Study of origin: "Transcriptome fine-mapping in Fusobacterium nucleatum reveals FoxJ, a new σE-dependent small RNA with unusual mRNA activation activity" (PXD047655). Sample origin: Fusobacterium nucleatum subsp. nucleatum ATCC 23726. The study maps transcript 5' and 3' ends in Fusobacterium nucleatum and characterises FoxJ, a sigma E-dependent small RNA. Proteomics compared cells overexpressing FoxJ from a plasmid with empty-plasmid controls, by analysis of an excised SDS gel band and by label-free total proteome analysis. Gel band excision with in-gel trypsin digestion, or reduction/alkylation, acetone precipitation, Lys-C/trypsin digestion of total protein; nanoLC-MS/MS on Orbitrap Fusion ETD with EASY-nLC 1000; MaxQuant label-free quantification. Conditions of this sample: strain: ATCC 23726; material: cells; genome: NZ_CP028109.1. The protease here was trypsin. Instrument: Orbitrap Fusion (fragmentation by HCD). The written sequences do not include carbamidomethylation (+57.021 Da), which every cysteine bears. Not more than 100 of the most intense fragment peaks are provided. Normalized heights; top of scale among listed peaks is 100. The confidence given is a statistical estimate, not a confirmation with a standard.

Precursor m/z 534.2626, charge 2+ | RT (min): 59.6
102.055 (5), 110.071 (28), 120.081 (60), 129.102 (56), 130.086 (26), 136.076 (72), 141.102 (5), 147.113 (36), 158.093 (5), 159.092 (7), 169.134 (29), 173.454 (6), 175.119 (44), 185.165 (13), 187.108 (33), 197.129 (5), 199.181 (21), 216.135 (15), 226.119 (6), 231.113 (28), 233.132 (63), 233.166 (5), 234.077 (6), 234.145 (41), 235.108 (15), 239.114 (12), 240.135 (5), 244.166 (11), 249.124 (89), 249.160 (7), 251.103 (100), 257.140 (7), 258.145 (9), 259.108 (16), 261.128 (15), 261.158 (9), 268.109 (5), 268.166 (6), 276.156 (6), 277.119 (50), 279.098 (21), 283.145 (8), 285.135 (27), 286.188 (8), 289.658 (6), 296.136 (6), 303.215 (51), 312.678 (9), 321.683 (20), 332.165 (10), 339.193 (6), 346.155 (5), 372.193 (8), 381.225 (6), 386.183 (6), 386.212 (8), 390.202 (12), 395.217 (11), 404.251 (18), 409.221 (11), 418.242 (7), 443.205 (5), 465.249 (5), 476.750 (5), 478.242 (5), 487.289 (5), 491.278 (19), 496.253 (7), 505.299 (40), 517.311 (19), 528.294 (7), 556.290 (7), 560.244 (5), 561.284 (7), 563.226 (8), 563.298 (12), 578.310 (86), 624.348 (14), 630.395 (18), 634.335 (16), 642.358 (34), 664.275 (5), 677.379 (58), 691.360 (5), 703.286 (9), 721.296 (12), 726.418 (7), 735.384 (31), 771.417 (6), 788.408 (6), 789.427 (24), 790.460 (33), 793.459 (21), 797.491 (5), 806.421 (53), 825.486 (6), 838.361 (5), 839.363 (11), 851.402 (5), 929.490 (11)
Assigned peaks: y1 at 147.113; y2 at 234.145; y4 at 404.251; y5 at 505.299; y6 at 642.358; y6²⁺ at 321.683; y7 at 789.427; y7²⁺ at 395.217; y8²⁺ at 476.750; b2 at 279.098; b4 at 563.226; b5 at 664.275; b6 at 721.296; y1-H2O at 129.102; y1-NH3 at 130.086; y2-H2O at 216.135; y5-H2O at 487.289; y6-H2O at 624.348; y6-H2O²⁺ at 312.678; y7-H2O at 771.417; y7-H2O²⁺ at 386.212; b6-H2O at 703.286; a2 at 251.103; internal GIS-H2O at 240.135; internal GIS at 258.145; internal HTG at 296.136; internal FHT at 386.183; internal HTGI at 409.221; internal FHTG at 443.205; immonium H at 110.071; immonium F at 120.081; immonium Y at 136.076
Sequence: N[Deamidated]YFHTGISK
Certainty: 99%
Formula: C49H70N12O15 | Intensity explained: 39% | Bond coverage: 8 of 8 | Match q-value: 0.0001 | Species: Fusobacterium nucleatum | Precursor neutral mass: 1066.511 Da | Residues the ladder does not order: none